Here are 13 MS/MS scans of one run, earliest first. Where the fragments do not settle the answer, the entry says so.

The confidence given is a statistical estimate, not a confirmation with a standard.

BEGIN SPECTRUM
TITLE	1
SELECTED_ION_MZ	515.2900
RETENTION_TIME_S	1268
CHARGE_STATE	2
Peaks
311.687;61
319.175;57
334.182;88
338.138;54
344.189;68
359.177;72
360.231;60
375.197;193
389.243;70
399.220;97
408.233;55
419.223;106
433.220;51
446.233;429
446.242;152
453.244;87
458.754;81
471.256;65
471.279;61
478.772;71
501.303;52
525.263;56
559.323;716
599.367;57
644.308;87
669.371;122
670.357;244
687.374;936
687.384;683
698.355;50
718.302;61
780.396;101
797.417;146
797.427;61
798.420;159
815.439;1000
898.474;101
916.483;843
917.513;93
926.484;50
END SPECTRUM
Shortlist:
  ITQQIAEAR (confidence 0.99)
Ions assigned: 375.197 is y3, 446.233 is y4, 559.323 is y5, 687.374 is y6, 344.189 is y6^2+, 815.439 is y7, 916.483 is y8, 458.754 is y8^2+, 471.256 is b4, 669.371 is y6-H2O, 670.357 is y6-NH3, 797.427 is y7-H2O, 798.420 is y7-NH3, 399.220 is y7-H2O^2+, 898.474 is y8-H2O, 453.244 is b4-H2O

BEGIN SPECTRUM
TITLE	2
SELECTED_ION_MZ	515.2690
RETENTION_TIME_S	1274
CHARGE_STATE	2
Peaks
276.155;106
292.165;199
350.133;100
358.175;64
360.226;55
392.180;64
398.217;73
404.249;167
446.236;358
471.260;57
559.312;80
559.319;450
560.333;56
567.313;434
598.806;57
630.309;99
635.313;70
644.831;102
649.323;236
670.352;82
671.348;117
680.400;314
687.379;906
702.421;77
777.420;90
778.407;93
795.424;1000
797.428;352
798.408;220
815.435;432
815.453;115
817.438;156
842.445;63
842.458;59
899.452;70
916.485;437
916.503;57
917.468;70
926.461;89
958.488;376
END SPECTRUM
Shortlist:
  AYDIYKEK (confidence 0.99)
Ions assigned: 276.155 is y2, 404.249 is y3, 567.313 is y4, 680.400 is y5, 795.424 is y6, 398.217 is y6^2+, 958.488 is y7, 350.133 is b3, 777.420 is y6-H2O, 392.180 is internal YDI
Likely interfering peptide: ITQQIAEAR (2+), giving 446.236 is y4, 559.319 is y5, 687.379 is y6, 815.435 is y7, 916.485 is y8

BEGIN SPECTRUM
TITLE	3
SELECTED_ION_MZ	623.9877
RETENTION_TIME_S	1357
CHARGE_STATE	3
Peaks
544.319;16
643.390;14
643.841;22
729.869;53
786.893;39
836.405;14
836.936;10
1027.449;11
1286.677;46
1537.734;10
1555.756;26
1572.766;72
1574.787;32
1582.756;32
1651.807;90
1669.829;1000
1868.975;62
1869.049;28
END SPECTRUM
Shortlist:
  TVPNGDERDKDVANAIR (confidence 0.90)
Ions assigned: 544.319 is y5, 643.390 is y6, 1286.677 is y11, 643.841 is y11^2+, 729.869 is y13^2+, 1572.766 is y14, 786.893 is y14^2+, 1669.829 is y15, 1582.756 is b15, 1555.756 is y14-NH3, 1651.807 is y15-H2O

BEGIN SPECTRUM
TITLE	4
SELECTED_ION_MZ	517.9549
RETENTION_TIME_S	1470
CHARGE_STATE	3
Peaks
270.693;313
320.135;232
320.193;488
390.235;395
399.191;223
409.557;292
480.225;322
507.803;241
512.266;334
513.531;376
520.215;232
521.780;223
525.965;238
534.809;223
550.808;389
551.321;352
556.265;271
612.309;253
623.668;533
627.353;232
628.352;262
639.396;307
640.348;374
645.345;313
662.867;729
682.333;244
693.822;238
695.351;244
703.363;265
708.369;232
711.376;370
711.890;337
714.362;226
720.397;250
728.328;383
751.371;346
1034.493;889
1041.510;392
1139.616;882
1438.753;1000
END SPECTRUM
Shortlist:
  INALVSHADQIKDK (confidence 0.90)
Ions assigned: 390.235 is y3, 627.353 is y11^2+, 662.867 is y12^2+, 1438.753 is y13, 703.363 is b13^2+, 512.266 is y9-H2O^2+, 711.376 is y13-NH3^2+

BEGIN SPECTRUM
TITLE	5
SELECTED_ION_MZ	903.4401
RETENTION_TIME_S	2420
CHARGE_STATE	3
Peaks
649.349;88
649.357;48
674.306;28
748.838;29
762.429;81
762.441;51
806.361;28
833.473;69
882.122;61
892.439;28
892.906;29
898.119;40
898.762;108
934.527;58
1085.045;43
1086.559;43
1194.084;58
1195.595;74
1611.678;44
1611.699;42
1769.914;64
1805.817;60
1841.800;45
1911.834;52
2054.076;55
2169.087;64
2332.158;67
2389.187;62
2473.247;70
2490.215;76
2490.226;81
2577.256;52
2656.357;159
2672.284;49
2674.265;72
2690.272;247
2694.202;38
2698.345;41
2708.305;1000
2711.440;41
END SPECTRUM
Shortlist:
  MSTGYDGNIYATSNAGNQFLQISKK (confidence 0.90)
Ions assigned: 1769.914 is y16, 2054.076 is y19, 2169.087 is y20, 1085.045 is y20^2+, 2332.158 is y21, 2389.187 is y22, 2490.226 is y23, 2577.256 is y24, 2708.305 is precursor

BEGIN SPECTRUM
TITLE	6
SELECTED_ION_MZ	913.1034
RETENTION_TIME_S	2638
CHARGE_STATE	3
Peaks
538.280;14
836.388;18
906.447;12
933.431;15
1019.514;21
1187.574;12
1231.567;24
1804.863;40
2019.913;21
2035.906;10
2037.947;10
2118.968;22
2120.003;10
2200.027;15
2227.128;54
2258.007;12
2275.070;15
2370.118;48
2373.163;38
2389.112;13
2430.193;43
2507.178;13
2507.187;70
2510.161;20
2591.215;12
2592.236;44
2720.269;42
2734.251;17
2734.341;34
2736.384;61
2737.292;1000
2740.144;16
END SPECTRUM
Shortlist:
  MVHAVNSGHPGGSLGC(cam)TEFFTALYGK (confidence 0.90)
Ions assigned: 1804.863 is y17, 2200.027 is y21, 2370.118 is y23, 2507.178 is y24, 538.280 is b5, 933.431 is b9, 1231.567 is b13, 2258.007 is b22, 2591.215 is b25, 2737.292 is precursor
Likely interfering peptide: YDANGVVTFDTQDTGFVHSSYGMVK (3+), giving 2019.913 is y18, 2118.968 is y19, 2275.070 is y21, 2389.112 is y22

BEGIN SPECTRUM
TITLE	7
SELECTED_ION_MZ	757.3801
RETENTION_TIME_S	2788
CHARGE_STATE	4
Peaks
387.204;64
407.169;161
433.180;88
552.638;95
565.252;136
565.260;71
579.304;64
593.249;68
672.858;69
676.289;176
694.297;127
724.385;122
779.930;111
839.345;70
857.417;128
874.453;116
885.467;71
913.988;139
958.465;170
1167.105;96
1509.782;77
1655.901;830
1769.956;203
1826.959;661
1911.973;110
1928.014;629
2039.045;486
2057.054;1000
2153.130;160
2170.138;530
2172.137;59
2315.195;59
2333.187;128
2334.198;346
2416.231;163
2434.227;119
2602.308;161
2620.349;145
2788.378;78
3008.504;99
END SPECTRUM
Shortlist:
  YGWWTYIETGNPTIRPVASSEKDEVK (confidence 0.90)
Ions assigned: 672.858 is y12^2+, 779.930 is y14^2+, 1655.901 is y15, 552.638 is y15^3+, 1769.956 is y16, 885.467 is y16^2+, 1826.959 is y17, 913.988 is y17^2+, 1928.014 is y18, 2057.054 is y19, 2170.138 is y20, 2333.187 is y21, 1167.105 is y21^2+, 2434.227 is y22, 2620.349 is y23, 407.169 is b3, 593.249 is b4, 694.297 is b5, 2039.045 is y19-H2O, 2153.130 is y20-NH3, 2315.195 is y21-H2O, 2416.231 is y22-H2O, 2602.308 is y23-H2O, 2788.378 is y24-H2O, 676.289 is b5-H2O, 839.345 is b6-H2O, 565.260 is a4, 2334.198 is y21 isotope

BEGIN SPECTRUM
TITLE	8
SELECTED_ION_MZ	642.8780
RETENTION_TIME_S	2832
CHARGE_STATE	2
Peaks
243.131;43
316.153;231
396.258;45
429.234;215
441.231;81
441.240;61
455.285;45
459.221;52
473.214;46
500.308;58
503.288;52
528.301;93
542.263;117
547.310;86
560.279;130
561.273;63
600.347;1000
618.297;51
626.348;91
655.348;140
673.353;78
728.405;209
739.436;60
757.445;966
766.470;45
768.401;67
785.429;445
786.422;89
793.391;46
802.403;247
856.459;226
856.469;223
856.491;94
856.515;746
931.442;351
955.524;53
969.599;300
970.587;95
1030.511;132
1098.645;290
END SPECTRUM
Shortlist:
  SVEIVLPTLEGK (confidence 0.90)
Ions assigned: 547.310 is y5, 757.445 is y7, 856.515 is y8, 969.599 is y9, 1098.645 is y10, 316.153 is b3, 429.234 is b4, 528.301 is b5, 626.348 is y6-H2O, 739.436 is y7-H2O, 500.308 is a5, 455.285 is internal EIVL

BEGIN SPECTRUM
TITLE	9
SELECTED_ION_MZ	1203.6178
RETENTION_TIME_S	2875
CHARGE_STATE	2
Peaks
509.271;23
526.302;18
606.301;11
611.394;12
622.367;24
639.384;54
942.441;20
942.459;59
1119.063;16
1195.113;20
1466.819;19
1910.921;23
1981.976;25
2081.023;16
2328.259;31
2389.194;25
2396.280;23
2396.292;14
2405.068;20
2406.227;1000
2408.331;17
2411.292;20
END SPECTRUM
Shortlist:
  IGQLNLPSSGDFTTGLAQSSDIGK (confidence 0.60)
  anything else (confidence 0.40)
Ions assigned: 606.301 is y6, 526.302 is b5, 639.384 is b6, 509.271 is b5-NH3, 622.367 is b6-NH3, 1195.113 is precursor-NH3^2+, 2406.227 is precursor

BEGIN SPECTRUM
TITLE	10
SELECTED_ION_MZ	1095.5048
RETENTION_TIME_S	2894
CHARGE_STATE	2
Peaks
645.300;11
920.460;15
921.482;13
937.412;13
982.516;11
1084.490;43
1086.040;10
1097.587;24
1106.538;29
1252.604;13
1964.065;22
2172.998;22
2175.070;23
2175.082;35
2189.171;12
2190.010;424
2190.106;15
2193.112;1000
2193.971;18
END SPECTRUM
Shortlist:
  GGTGC(cam)IVEYFGEGAESLSATGK (confidence 0.60)
  anything else (confidence 0.40)
Ions assigned: 920.460 is y10, 1106.538 is y12, 645.300 is b7, 937.412 is b9, 1084.490 is b10, 2190.010 is precursor

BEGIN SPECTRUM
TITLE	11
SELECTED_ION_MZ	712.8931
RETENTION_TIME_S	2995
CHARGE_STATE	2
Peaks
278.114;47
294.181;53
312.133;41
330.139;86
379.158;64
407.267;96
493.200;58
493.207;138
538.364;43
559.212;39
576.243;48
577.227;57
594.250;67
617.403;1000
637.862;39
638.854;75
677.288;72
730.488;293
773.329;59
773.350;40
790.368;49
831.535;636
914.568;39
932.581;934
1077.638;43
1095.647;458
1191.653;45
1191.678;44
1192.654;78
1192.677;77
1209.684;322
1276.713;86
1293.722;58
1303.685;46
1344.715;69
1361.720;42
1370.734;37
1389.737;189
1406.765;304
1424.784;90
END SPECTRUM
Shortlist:
  NTNYTTLPLLFK (confidence 0.99)
Ions assigned: 294.181 is y2, 407.267 is y3, 617.403 is y5, 730.488 is y6, 831.535 is y7, 932.581 is y8, 1095.647 is y9, 1209.684 is y10, 330.139 is b3, 493.207 is b4, 594.250 is b5, 914.568 is y8-H2O, 1077.638 is y9-H2O, 1191.678 is y10-H2O, 1192.654 is y10-NH3, 1293.722 is y11-NH3, 312.133 is b3-H2O, 576.243 is b5-H2O, 577.227 is b5-NH3, 677.288 is b6-H2O, 790.368 is b7-H2O, 1424.784 is precursor, 278.114 is internal NY

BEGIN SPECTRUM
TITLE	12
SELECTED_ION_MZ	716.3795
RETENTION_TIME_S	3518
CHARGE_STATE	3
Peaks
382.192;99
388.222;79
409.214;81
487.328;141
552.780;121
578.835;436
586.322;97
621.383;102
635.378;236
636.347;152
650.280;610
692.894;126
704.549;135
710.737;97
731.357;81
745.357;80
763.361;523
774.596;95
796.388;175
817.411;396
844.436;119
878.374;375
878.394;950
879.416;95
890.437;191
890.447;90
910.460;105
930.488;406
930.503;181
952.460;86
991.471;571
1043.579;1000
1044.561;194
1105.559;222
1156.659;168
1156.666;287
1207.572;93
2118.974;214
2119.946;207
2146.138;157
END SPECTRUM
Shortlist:
  LKSEPFDLILLDIDM(ox)PGSK (confidence 0.90)
Ions assigned: 388.222 is y4, 650.280 is y6, 763.361 is y7, 382.192 is y7^2+, 878.394 is y8, 991.471 is y9, 552.780 is y10^2+, 817.411 is b7, 409.214 is b7^2+, 930.488 is b8, 1043.579 is b9, 1156.659 is b10, 578.835 is b10^2+, 635.378 is b11^2+, 692.894 is b12^2+, 745.357 is y7-H2O, 586.322 is internal PFDLI

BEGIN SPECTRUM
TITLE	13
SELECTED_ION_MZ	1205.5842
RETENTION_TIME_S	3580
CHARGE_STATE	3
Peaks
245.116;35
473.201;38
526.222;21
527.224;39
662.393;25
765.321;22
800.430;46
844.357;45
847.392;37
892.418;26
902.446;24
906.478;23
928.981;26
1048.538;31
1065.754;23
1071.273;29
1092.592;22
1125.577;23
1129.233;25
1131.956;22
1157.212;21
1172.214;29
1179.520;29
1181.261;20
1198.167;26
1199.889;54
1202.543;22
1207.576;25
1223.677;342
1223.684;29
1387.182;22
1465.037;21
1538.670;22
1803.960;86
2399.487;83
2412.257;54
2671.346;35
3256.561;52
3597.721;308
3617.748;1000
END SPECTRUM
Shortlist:
  ETQNANWTNFYSNIQGFNYVPGYEYVLRVK (confidence 0.60)
  anything else (confidence 0.40)
Ions assigned: 1223.677 is y10, 800.430 is y13^2+, 1803.960 is y15, 3256.561 is y27, 473.201 is b4, 844.357 is b7, 526.222 is b5-H2O, 1199.889 is precursor-NH3^3+

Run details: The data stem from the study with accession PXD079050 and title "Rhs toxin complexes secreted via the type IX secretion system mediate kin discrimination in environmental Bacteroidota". The sample analysed here came from Chryseobacterium nematophagum. The study asks how Rhs toxin complexes (RtnA, RtnB, RtnC) of Chryseobacterium nematophagum are secreted and whether secretion depends on the type IX secretion system. Culture supernatant proteins (secretomes) from wild type and a T9SS mutant were compared by label-free proteomics, three replicates each. Experimental condition: material: culture supernatant (secreted proteins); genotype: wild type; time: overnight culture; extract: TCA precipitation. The peptides result from digestion with trypsin. Acquisition was done on timsTOF HT.